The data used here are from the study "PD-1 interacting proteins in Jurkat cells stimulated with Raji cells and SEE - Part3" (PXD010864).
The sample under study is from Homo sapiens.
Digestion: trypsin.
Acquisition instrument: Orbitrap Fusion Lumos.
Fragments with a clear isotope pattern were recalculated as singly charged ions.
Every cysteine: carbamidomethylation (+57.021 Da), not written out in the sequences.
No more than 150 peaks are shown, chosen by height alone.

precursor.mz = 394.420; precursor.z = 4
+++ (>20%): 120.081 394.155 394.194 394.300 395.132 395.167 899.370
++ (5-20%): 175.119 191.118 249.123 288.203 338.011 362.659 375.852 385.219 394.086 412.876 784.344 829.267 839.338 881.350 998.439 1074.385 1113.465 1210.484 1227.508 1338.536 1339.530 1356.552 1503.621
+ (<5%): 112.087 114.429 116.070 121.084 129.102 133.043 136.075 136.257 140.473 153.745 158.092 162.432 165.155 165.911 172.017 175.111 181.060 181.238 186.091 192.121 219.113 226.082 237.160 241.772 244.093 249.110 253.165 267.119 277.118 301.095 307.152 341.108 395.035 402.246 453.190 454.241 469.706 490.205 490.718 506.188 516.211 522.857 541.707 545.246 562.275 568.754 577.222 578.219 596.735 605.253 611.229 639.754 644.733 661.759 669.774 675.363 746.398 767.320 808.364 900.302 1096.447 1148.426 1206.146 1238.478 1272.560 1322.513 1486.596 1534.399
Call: AFENDVDALCNLR + a calcium ion in place of two protons (+37.947 Da) (site open) (confidence 90%)
Organism: Homo sapiens | Precursor neutral mass: 1573.651 Da
Marked peaks: y1 175.119, y2 288.203, y3 402.246, y4 562.275, y5 675.363, y6 746.398, y7 899.370, y8 998.439, y9 1113.465, y10 1227.508, y11 1356.552, y12 1503.621, b2 219.113, b5 577.222, b7 829.267, b8 900.302, y1-NH3 158.092, y3-NH3 385.219, y4-NH3 545.246, y8-H2O²⁺ 490.718, y9-NH3 1096.447, y10-NH3 1210.484, y10-H2O²⁺ 605.253, y11-H2O 1338.536, y11-H2O²⁺ 669.774, y12-NH3 1486.596, a2 191.118, EN-H2O internal 226.082, EN internal 244.093, FE-CO internal 249.123, FE internal 277.118, FEND internal 506.188, R-NH3 immonium 112.087, F immonium 120.081, C(cam) immonium 133.043, F immonium+i 121.084, a2+i 192.121, y11-H2O+i 1339.530